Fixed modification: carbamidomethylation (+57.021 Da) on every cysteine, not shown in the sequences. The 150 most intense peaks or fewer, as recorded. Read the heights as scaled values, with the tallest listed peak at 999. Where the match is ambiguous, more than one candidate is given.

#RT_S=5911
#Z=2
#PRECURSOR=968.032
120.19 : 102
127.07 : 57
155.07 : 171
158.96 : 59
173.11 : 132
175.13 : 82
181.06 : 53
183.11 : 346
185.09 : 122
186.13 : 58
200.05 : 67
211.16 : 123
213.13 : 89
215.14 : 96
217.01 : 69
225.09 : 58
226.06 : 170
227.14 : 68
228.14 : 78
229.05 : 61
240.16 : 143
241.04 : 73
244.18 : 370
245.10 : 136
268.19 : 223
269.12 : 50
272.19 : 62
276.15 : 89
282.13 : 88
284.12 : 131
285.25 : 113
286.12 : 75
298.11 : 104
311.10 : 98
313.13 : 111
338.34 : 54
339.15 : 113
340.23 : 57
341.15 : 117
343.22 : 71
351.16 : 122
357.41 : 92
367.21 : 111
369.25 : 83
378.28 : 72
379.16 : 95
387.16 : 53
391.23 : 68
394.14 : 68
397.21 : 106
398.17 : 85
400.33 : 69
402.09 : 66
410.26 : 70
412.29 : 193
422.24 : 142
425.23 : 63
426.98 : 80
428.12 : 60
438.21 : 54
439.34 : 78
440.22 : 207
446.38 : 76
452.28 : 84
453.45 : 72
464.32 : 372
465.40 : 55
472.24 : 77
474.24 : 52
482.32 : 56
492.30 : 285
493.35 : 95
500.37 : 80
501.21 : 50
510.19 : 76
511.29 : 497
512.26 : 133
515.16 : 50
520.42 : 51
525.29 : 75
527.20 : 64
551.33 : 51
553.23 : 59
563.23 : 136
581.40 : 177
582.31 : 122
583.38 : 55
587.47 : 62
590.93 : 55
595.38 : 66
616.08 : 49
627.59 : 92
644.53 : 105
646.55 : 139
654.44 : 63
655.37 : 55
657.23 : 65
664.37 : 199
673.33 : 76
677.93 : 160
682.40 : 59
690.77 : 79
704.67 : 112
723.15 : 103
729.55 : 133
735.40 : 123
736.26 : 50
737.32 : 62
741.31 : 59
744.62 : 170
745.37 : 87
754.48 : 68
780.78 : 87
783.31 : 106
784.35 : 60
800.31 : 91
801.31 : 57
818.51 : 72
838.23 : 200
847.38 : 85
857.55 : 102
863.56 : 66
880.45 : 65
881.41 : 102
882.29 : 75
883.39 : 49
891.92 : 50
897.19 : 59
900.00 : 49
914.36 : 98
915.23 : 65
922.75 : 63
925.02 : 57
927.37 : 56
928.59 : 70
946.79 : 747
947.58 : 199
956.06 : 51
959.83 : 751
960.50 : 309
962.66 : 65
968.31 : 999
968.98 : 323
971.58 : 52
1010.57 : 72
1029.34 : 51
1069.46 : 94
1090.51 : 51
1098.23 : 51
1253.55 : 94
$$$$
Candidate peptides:
1. EIGPIATPDALQFAPGLPK: 99%
Modifications: none
Elemental formula: C90H143N21O26
Monoisotopic mass: 1934.0513 Da
Cleavages seen: 9 of 18
Neutral mass: 1934.049 Da
Labelled peaks: F immonium at 120.19, a2 at 215.14, b2-H2O at 225.09, y2 at 244.18, a3 at 272.19, b3-H2O at 282.13, y3 at 357.41, a4 at 369.25, b4-H2O at 379.16, b4 at 397.21, a5 at 482.32, b5-H2O at 492.30, b5 at 510.19, y5 at 511.29, y5 isotope at 512.26, a6 at 553.23, b6-H2O at 563.23, b6 at 581.40, y12 2+ at 627.59, a7 at 654.44, b7-H2O at 664.37, b7 at 682.40, y7 at 729.55, y8 at 857.55, y12 at 1253.55

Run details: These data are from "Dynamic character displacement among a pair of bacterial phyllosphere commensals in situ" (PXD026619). The study's record names Rhizobium sp. Leaf68 and Sphingomonas sp. Leaf257. enzyme=trypsin. How were the spectra acquired? On Orbitrap Fusion, using HCD. Fragment m/z values are accurate only to about 0.5.